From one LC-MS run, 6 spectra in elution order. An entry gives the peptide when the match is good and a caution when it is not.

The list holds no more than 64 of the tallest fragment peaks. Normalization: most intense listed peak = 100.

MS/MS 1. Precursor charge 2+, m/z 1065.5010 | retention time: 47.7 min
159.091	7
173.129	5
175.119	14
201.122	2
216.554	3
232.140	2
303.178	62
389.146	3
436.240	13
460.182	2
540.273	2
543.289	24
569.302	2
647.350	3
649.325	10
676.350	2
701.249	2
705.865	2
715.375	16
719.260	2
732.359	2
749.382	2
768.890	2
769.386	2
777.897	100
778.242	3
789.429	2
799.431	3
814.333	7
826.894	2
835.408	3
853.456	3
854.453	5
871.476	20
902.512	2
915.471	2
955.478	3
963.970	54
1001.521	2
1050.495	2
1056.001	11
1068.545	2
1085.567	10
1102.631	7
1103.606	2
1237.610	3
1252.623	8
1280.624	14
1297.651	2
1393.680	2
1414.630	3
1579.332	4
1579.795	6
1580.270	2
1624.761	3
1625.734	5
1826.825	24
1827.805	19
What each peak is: y1 (175.119); y2 (232.140); y3 (303.178); y7 (715.375); y8 (871.476); y10 (1085.567); y10(2+) (543.289); y12 (1297.651); y12(2+) (649.325); y13(2+) (705.865); y14(2+) (749.382); y15(2+) (777.897); y16(2+) (835.408); y18(2+) (963.970); b3 (389.146); b4 (460.182); b7 (719.260); b13 (1414.630); b15 (1624.761); b17 (1826.825); y8-H2O (853.456); y8-NH3 (854.453); y10-NH3 (1068.545); y12-NH3 (1280.624); y15-H2O(2+) (768.890); y15-NH3(2+) (769.386); y16-NH3(2+) (826.894); b7-H2O (701.249); b8-H2O (814.333); parent-H2O(2+) (1056.001); int SL-CO (173.129); int SL (201.122); immonium W (159.091)
Matches: {"SDWADGSLPDVDRPLSDAGR as its M+1 isotope": "almost certain"}
Calculated mass: 2127.9821 Da
Precursor neutral mass: 2128.987 Da (M+1 peak)

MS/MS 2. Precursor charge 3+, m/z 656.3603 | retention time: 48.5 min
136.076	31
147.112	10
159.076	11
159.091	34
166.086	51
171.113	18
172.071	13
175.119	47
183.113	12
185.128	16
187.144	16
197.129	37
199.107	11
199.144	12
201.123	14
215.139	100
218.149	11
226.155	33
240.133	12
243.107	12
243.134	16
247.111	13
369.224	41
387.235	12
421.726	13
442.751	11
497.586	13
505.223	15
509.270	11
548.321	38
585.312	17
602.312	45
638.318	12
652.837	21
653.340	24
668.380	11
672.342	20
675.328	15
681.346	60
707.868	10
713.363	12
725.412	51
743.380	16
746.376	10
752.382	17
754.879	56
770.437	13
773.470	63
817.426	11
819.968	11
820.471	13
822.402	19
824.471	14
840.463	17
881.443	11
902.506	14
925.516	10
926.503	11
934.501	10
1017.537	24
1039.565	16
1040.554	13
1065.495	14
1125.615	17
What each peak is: y1 (147.112); y8 (840.463); y11 (1125.615); y19(2+) (926.503); b2 (172.071); b3 (243.107)
Matches: {"NGAEGVTLVATLDGHTVAIK as its M+1 isotope": "about even"}
Precursor neutral mass: 1966.059 Da (M+1 peak)

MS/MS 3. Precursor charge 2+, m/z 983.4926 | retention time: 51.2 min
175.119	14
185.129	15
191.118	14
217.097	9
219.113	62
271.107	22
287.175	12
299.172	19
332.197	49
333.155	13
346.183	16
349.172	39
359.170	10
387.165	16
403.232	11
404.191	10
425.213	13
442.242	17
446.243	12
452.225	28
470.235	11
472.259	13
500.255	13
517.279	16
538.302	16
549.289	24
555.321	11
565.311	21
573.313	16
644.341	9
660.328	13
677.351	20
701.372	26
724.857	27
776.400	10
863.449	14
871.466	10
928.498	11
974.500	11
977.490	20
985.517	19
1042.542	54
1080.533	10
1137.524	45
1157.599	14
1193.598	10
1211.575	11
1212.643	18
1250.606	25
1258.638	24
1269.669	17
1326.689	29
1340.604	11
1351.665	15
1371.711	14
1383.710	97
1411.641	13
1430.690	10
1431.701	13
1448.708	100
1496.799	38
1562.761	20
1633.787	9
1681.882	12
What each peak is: y3 (349.172); y5 (549.289); y6 (677.351); y8 (863.449); y9 (977.490); y10 (1137.524); y11 (1250.606); y12 (1351.665); y13 (1448.708); y13(2+) (724.857); y14 (1562.761); y15 (1633.787); b2 (219.113); b3 (332.197); b4 (403.232); b5 (517.279); y13-H2O (1430.690); b5-NH3 (500.255); a2 (191.118); int AL (185.129); int LAN (299.172); y13-H2O M+1 (1431.701)
Matches: {"FALANPTLC[Carbamidomethyl]NSVQSISDK as its M+1 isotope": "almost certain"}
Calculated mass: 1963.9673 Da
Precursor neutral mass: 1964.971 Da (M+1 peak)

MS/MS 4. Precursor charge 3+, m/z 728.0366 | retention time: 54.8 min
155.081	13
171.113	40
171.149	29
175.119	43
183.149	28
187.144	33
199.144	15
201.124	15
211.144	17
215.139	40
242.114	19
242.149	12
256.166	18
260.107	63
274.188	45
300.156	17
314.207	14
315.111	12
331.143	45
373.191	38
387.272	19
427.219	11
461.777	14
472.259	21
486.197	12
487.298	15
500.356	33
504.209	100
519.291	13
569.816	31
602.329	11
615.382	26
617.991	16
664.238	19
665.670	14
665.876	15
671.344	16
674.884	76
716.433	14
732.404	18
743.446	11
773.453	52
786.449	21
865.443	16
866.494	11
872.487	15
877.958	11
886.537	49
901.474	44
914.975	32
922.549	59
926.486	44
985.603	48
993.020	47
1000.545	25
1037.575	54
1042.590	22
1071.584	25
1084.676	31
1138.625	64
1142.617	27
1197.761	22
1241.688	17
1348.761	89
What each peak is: y1 (175.119); y3 (387.272); y4 (500.356); y5 (615.382); y8 (922.549); y8(2+) (461.777); y9 (1037.575); y9(2+) (519.291); y10 (1138.625); y10(2+) (569.816); y12 (1348.761); y12(2+) (674.884); y13(2+) (732.404); y16(2+) (877.958); y17(2+) (926.486); y17(3+) (617.991); b2 (171.113); b3 (331.143); y12-H2O(2+) (665.876); int PGS (242.114); int C[Carbamidomethyl]PG (315.111); int DPIT (427.219); int PGSFD (504.209)
Matches: {"AVC[Carbamidomethyl]PGSFDPITN[Deamidated]GHLDIVIR": "almost certain"}
Calculated mass: 2181.0888 Da
Precursor neutral mass: 2181.088 Da

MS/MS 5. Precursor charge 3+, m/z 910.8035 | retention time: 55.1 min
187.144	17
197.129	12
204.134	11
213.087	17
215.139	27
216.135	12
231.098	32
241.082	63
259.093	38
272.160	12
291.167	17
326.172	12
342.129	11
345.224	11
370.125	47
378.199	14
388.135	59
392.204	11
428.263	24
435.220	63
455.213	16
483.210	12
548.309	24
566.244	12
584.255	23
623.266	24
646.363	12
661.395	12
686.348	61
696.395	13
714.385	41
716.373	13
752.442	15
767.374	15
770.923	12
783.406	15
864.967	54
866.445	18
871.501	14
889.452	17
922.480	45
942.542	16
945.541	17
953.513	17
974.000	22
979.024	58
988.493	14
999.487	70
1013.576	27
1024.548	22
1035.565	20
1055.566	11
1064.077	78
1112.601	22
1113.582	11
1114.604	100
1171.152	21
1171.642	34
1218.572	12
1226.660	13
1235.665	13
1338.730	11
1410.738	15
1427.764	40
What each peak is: y2 (204.134); y3 (291.167); y4 (378.199); y5 (435.220); y6 (548.309); y7 (661.395); y10 (945.541); y14 (1427.764); y14(2+) (714.385); y15(2+) (770.923); y17(2+) (864.967); y18(2+) (922.480); y19(2+) (979.024); y20(2+) (1035.565); y21(2+) (1064.077); y22(2+) (1114.604); y23(2+) (1171.152); y24(2+) (1235.665); b2 (259.093); b3 (388.135); y14-NH3 (1410.738); y21-NH3(2+) (1055.566); y24-H2O(2+) (1226.660); b2-H2O (241.082); b3-H2O (370.125); b4-H2O (483.210); b5-H2O (584.255); a2 (231.098); int IT-CO (187.144); int IT-H2O (197.129); int IT (215.139); int ITG (272.160)
Matches: {"EEEITGLLDSTLPNRDGVQLIGSSGK as its M+2 isotope": "almost certain"}
Calculated mass: 2727.3927 Da
Precursor neutral mass: 2729.389 Da (M+2 peak)

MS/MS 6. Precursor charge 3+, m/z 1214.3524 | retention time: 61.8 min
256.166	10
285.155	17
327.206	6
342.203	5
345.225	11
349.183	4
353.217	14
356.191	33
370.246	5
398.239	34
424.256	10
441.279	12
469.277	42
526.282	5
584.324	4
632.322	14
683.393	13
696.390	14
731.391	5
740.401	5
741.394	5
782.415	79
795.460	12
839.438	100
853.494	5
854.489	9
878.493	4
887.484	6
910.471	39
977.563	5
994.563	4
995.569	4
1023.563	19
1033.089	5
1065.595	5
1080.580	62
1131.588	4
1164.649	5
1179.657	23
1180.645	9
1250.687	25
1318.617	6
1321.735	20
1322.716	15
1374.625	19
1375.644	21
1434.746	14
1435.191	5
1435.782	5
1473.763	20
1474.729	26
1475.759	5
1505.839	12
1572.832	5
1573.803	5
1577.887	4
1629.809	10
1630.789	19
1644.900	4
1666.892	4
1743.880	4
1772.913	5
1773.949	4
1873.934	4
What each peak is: y3 (345.225); y7 (782.415); y8 (839.438); y9 (910.471); y10 (1023.563); y11 (1080.580); y12 (1179.657); y13 (1250.687); y14 (1321.735); y16 (1505.839); b3 (256.166); b4 (327.206); b5 (398.239); b6 (469.277); b11 (994.563); b12 (1065.595); b13 (1164.649); y25-NH3(2+) (1180.645); y33-NH3(2+) (1577.887); a5 (370.246); a6 (441.279); b11 M+1 (995.569)
Matches: {"AAIAAAPTVEVAVVTVLTSLDAAALAAVGLAGPPQDAVR as its M+1 isotope": "highly likely"}
Calculated mass: 3639.0247 Da
Precursor neutral mass: 3640.035 Da (M+1 peak)

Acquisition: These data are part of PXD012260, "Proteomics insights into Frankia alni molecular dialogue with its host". This one is from Frankia alni ACN14a. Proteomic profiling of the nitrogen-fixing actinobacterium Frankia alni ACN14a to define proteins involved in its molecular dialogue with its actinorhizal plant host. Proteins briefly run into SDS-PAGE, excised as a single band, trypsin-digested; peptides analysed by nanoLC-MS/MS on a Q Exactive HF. For digestion, trypsin was used.